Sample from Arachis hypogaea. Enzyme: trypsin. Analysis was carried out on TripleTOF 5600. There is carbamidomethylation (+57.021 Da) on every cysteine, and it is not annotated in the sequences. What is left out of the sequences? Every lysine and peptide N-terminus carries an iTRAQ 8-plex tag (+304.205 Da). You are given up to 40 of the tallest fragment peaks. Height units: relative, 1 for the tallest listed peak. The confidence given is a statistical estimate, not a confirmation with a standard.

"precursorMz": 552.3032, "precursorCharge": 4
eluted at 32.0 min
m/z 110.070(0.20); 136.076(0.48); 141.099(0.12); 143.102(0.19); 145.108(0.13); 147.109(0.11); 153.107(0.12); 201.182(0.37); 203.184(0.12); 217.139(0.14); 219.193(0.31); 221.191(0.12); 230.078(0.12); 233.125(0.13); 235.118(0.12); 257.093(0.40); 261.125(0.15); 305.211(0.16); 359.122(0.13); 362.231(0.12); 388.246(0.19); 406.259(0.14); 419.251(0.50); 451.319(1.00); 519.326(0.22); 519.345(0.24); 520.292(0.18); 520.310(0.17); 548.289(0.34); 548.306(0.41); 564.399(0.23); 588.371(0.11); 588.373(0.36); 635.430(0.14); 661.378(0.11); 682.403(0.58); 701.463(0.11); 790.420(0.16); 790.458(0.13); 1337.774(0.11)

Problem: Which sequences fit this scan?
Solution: NELEMINDEILHK (confident)

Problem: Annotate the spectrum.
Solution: [(110.070, "immonium H"), (305.211, "intact tag"), (419.251, "b1"), (451.319, "y1"), (520.310, "a2"), (548.306, "b2"), (588.373, "y2"), (661.378, "b3"), (701.463, "y3"), (790.420, "b4")]

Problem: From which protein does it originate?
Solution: Aspartate/glutamate/uridylate kinase domain-containing protein (Ahy_B05g077686, A0A444Z5K9), residues 33 to 45 (shared; other genes: 1).

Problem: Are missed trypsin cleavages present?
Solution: No missed cleavages.

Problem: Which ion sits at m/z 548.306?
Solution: The identity of the m/z 548.306 peak is b2: the first 2 residues (NE), charge 1+.

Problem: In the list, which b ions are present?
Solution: b1, b2, b3 and b4.